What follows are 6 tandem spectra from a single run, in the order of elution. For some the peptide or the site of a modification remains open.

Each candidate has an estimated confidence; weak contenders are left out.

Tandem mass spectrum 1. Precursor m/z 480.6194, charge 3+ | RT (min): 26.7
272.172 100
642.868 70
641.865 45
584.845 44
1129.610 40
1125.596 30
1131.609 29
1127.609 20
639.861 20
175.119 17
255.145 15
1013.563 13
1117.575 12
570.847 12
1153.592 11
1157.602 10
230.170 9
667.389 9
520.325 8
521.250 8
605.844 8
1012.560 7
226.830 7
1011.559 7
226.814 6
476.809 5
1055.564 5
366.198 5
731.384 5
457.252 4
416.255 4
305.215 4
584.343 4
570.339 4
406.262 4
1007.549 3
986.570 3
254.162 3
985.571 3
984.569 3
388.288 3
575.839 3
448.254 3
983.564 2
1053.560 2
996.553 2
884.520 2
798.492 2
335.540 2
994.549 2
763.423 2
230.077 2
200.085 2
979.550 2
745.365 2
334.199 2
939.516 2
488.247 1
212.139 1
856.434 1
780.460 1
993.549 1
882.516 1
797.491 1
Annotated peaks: 175.12 is y1, 254.16 is y2-H2O, 255.15 is y2-NH3, 272.17 is y2, 305.22 is whole tag, 406.26 is b1, 476.81 is b3²⁺, 488.25 is y4, 520.33 is b4²⁺, 575.84 is b5-H2O²⁺, 584.85 is b5²⁺, 763.42 is int. NK[+304.2071]SE
Peptide: [+304.2071]-TNK[+304.2071]SEPR [0.75]

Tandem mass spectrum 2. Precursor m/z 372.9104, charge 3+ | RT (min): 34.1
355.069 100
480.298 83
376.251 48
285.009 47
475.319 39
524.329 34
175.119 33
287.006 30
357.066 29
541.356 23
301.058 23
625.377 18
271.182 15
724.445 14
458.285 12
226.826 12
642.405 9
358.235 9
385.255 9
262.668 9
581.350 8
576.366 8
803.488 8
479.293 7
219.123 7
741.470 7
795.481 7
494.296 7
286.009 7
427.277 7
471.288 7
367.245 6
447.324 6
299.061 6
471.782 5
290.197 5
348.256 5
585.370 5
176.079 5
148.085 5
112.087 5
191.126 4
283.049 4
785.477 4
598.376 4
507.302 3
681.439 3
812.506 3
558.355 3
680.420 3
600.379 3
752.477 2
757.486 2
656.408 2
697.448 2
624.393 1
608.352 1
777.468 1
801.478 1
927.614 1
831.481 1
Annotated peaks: 112.09 is immonium R-NH3, 175.12 is y1, 262.67 is y4-NH3²⁺, 271.18 is y4²⁺, 367.25 is y3-H2O, 385.26 is y3, 447.32 is a2, 475.32 is b2, 524.33 is y4-NH3, 541.36 is y4, 558.36 is b3-H2O, 576.37 is b3, 624.39 is y5-H2O, 625.38 is y5-NH3, 642.41 is y5
Peptide: [+304.2071]-IGTRIPR [0.40]; else [+304.2071]-LGTRIPR [0.05]
These differ only by I and L, which have the same mass.

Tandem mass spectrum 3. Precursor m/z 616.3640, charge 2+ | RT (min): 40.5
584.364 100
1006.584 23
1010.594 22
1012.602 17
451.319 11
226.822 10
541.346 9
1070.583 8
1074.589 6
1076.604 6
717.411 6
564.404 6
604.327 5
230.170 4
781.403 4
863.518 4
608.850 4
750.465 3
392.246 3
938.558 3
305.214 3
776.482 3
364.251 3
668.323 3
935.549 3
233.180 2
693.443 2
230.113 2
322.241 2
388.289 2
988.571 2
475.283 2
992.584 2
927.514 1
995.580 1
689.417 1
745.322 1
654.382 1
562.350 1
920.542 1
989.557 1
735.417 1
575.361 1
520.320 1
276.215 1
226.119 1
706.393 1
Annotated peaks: 305.21 is whole tag, 451.32 is y1, 564.40 is y2, 668.32 is b6, 693.44 is y3, 781.40 is b7
Peptide: [+42.0106]-SNVPVELK[+304.2071] [0.35]

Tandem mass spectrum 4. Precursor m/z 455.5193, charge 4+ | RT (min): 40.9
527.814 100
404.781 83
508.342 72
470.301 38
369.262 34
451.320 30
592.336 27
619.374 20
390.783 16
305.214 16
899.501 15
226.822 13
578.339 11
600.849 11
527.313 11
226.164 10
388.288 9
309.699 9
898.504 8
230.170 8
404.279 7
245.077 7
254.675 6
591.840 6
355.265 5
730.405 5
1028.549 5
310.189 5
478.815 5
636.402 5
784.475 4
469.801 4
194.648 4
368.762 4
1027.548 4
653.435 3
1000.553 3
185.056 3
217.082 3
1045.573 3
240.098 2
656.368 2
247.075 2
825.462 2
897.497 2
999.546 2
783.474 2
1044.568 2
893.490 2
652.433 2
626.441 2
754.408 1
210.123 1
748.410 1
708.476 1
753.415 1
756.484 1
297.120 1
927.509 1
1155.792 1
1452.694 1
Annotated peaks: 217.08 is int. DE-CO, 226.16 is y1²⁺, 245.08 is int. DE, 247.08 is int. MD, 254.68 is y2²⁺, 305.21 is whole tag, 310.19 is y3-NH3²⁺, 369.26 is b1²⁺, 404.78 is b2²⁺, 451.32 is y1, 470.30 is b3²⁺, 508.34 is y2, 527.81 is b4²⁺, 592.34 is b5²⁺, 619.37 is y3-NH3, 636.40 is y3, 656.37 is b6²⁺, 748.41 is y4-NH3
Peptide: [+304.2071]-K[+304.2071]AMDEQGK[+304.2071] [0.99]

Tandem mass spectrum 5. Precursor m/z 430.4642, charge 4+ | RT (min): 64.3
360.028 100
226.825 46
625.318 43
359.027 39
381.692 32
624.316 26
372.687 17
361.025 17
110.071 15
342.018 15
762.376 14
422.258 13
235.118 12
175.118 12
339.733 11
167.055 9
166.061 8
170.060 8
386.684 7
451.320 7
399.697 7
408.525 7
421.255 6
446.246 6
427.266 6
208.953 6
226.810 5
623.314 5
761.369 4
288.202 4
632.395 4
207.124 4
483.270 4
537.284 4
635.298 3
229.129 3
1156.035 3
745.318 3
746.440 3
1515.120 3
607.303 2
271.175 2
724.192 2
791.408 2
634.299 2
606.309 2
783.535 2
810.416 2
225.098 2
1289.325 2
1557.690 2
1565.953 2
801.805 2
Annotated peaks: none
Peptide: none found

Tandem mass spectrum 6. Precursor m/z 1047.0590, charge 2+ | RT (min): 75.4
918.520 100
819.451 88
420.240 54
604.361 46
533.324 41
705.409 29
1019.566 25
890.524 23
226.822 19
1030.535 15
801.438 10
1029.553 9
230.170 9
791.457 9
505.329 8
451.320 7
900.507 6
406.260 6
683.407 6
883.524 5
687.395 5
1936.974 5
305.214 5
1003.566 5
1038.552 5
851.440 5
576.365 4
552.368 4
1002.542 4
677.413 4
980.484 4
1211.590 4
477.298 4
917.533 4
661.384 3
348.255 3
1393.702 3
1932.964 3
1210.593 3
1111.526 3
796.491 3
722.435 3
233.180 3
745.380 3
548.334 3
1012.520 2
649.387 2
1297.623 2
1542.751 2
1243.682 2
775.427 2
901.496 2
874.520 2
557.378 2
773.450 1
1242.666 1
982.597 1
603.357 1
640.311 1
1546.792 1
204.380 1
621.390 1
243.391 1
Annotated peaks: 305.21 is whole tag, 406.26 is b1, 451.32 is y1, 477.30 is b2, 548.33 is b3, 552.37 is y2, 621.39 is a4, 649.39 is b4, 683.41 is y3, 796.49 is y4, 851.44 is b6, 883.52 is y5, 980.48 is b7, 982.60 is y6, 1038.55 is p-NH3²⁺, 1111.53 is b8, 1210.59 is b9, 1211.59 is b9 13C, 1242.67 is y8, 1297.62 is b10
Peptide: [+304.2071]-TAATSDEMVSLMTK[+304.2071] [0.90]

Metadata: Proteins were digested with trypsin. The mass spectrometer was Orbitrap Fusion Lumos.